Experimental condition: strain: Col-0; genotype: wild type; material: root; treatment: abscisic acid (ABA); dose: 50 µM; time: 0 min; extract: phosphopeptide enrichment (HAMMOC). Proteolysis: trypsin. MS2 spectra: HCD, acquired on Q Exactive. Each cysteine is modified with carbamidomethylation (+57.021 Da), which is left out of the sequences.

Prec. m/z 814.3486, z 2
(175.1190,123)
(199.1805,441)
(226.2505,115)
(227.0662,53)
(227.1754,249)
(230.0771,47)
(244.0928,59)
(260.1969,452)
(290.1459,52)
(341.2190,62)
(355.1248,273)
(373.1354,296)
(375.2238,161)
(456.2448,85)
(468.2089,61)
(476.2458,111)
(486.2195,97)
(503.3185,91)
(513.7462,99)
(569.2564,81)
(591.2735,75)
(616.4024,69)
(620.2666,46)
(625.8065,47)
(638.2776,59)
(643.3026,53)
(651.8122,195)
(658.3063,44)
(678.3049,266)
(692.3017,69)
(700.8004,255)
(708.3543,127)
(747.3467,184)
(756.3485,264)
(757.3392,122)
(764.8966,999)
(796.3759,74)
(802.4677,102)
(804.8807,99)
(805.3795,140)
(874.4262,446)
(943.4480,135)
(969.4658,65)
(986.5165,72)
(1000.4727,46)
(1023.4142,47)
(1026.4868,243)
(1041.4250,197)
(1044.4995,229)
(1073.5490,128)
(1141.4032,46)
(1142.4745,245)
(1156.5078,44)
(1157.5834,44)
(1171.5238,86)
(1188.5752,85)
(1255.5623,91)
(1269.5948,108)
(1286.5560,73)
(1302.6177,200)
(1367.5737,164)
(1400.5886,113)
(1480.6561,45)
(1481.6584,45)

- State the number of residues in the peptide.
  The peptide is 14 residues long.

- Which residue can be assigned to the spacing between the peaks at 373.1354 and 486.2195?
  A residue mass of 113.0841, that of leucine or isoleucine (L/I), matches the observed gap of 113.0841.

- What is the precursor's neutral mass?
  Subtract 1.00728 from the m/z and multiply the result by 2: 1626.683 Da.

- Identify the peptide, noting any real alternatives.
  EDQLTS(ph)PVSDSVDR
Estimated probability: 0.99
Not ruled out: -

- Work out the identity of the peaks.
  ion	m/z
y1	175.1190
b2-H2O	227.0662
y2	290.1459
b3-H2O	355.1248
b3	373.1354
b4-H2O	468.2089
y4	476.2458
b4	486.2195
b5-H2O	569.2564
y5	591.2735
y6	678.3049
y8	874.4262
y9-H3PO4	943.4480
y9-H2O	1023.4142
y9	1041.4250
y10-H3PO4	1044.4995
y10	1142.4745
y11-H3PO4	1157.5834
y11	1255.5623